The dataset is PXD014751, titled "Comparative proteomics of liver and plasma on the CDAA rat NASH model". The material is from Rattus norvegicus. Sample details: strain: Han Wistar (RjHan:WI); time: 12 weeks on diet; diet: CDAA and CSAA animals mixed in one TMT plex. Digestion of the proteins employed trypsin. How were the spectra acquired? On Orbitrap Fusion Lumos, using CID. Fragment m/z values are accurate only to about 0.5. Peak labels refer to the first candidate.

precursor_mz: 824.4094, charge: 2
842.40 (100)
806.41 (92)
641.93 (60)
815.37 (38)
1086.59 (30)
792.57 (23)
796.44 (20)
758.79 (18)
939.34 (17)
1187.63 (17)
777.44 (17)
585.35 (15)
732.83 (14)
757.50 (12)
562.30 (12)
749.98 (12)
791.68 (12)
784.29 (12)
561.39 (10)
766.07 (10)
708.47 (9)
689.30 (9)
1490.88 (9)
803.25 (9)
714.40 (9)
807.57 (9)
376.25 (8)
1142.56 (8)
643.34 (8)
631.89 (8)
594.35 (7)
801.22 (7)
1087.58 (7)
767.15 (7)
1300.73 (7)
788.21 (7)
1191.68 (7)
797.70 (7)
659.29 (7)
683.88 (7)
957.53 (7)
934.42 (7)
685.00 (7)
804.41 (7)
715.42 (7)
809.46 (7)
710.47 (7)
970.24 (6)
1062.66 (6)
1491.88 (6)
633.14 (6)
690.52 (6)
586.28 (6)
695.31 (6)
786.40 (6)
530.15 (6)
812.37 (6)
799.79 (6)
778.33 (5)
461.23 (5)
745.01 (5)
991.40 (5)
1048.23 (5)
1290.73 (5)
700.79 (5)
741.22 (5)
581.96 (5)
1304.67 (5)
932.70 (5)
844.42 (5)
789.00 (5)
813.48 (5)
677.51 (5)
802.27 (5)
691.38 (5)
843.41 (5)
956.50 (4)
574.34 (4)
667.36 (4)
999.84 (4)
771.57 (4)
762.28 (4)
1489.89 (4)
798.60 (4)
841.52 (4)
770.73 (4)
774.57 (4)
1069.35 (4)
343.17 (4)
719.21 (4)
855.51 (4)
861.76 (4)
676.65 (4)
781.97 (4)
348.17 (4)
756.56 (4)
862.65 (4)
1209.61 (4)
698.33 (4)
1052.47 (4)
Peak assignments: 348.17 is y3+ | 461.23 is y4+ | 562.30 is y5+ | 714.40 is b5+ | 806.41 is y7+ | 807.57 is y7+ isotope | 815.37 is prec-H2O++ | 842.40 is b6+ | 843.41 is b6+ isotope | 934.42 is y8+ | 1086.59 is b8+ | 1087.58 is b8+ isotope | 1187.63 is b9+ | 1300.73 is b10+
Proposed peptide: [+229.1629]-QAGNNQPFTLDDV
Est. probability: 99%
Modified residues: a TMT 6/10/11-plex tag on the N-terminus
Molecular formula: C68[13C]4H111N18[15N]O25
Share of listed intensity explained: 34%
Bond coverage: 5 of 12
From protein: Hydroxymethylglutaryl-CoA synthase, mitochondrial (Hmgcs2, P22791)
Residues: 283-295
Taxon: Rattus norvegicus
Stretches of unproven order: Q1-N5, P7-F8, D11-V13